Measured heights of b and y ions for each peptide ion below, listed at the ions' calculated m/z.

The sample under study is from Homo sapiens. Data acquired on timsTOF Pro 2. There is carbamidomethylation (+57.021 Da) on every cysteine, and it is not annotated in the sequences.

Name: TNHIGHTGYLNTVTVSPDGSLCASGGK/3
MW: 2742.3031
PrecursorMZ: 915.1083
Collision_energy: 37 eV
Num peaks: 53
204.134 102 y2
261.156 143 y3
348.188 304 y4
353.157 146 b3
419.225 205 y5
466.241 361 b4
523.262 102 b5
524.740 624 y11 2+
547.773 227 b10 2+
568.256 519 y12 2+
579.255 257 y6
604.794 437 b11 2+
617.790 234 y13 2+
655.318 796 b12 2+
660.321 140 b6
668.314 198 y14 2+
692.340 344 y7
704.852 742 b13 2+
717.848 93 y15 2+
755.376 745 b14 2+
761.369 82 b7
768.372 321 y16 2+
779.372 212 y8
804.910 475 b15 2+
818.390 110 b8
825.394 109 y17 2+
836.393 121 y9
848.426 999 b16 2+
881.936 128 y18 2+
896.952 161 b17 2+
951.420 126 y10
954.466 180 b18 2+
981.454 129 b9
991.978 175 y20 2+
1026.493 184 b20 2+
1042.502 81 y21 2+
1048.473 517 y11
1083.035 147 b21 2+
1094.538 74 b10
1135.505 510 y12
1139.542 142 y23 2+
1163.050 251 b22 2+
1198.569 109 b23 2+
1208.581 104 b11
1234.573 180 y13
1242.085 180 b24 2+
1264.614 158 y25 2+
1309.628 154 b12
1335.621 100 y14
1408.697 206 b13
1434.689 120 y15
1608.813 102 b15
1695.845 74 b16

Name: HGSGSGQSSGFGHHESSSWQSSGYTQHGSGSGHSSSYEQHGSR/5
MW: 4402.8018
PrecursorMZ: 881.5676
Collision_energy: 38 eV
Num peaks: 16
456.231 648 y4
592.247 875 b13 2+
637.779 413 y11 2+
660.777 759 b14 2+
698.285 502 b8
876.396 426 y7
878.873 581 y17 2+
948.886 999 b19 2+
1012.915 750 b20 2+
1046.429 435 b12
1050.460 360 y9
1074.958 843 y20 2+
1137.492 759 y10
1146.984 568 y22 2+
1183.488 315 b13
1324.543 466 b26 2+

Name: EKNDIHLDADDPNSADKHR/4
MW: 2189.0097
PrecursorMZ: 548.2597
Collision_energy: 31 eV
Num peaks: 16
220.640 901 y3 2+
440.273 634 y3
483.238 814 b8 2+
487.215 517 b4
520.249 999 y9 2+
555.300 507 y4
613.281 604 y11 2+
626.337 346 y5
633.784 726 b11 2+
670.795 906 y12 2+
682.310 404 b12 2+
713.369 570 y6
795.866 653 y14 2+
827.412 492 y7
924.465 385 y8
1266.560 619 b11

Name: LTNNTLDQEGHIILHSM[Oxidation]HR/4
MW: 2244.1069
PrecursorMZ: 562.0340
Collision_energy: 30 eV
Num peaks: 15
312.178 809 y2
443.225 816 b4
546.245 613 y4
580.311 980 y9 2+
608.822 715 y10 2+
673.343 708 y11 2+
683.304 430 y5
772.384 550 b7
794.886 752 y13 2+
796.388 582 y6
851.428 999 y14 2+
901.952 696 y15 2+
909.472 569 y7
1022.556 613 y8
1223.565 538 b11